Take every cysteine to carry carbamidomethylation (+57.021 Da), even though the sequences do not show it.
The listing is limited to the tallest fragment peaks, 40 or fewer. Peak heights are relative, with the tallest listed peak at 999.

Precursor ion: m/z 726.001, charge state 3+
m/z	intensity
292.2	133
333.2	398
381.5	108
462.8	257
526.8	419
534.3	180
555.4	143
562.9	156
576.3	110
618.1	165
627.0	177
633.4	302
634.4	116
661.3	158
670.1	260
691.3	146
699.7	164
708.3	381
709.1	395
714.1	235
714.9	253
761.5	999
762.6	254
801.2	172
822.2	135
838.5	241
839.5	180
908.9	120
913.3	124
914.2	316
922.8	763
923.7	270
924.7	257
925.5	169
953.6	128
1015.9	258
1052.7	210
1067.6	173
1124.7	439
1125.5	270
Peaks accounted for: {"333.2": "y2+", "576.3": "y4+", "691.3": "y5+", "838.5": "y6+", "953.6": "y7+", "1067.6": "y8+", "1124.7": "y9+", "562.9": "y9++", "627.0": "y10++", "708.3": "y11++", "822.2": "y13++", "633.4": "b5+", "761.5": "b6+", "381.5": "b6++", "462.8": "b7++", "1052.7": "b8+", "526.8": "b8++", "555.4": "b9++", "670.1": "b11++", "801.2": "b13++", "922.8": "b15++", "1015.9": "b16++", "292.2": "a2+", "534.3": "b4+ or y8++", "634.4": "b5+ isotope", "762.6": "b6+ isotope", "1125.5": "y9+ isotope"}
Ranked matches:
- YRVDVQYQGNDFDGWWK | firm
Mods: none; Elemental formula: C101H134N26O29; Theoretical neutral mass: 2174.9810 Da; Bonds covered: 12 of 16; Organism: Trypanosoma brucei; Stretches of unproven order: Y1-D4, G14-W15

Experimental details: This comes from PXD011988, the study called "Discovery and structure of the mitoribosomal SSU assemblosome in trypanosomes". organism=Trypanosoma brucei brucei TREU927. Sample details: strain: TREU927; material: affinity-purified mitoribosomal small subunit assembly intermediate. Enzyme: trypsin. Spectra were acquired on LTQ Orbitrap Elite. The fragment scans are low resolution (about ±0.5 m/z).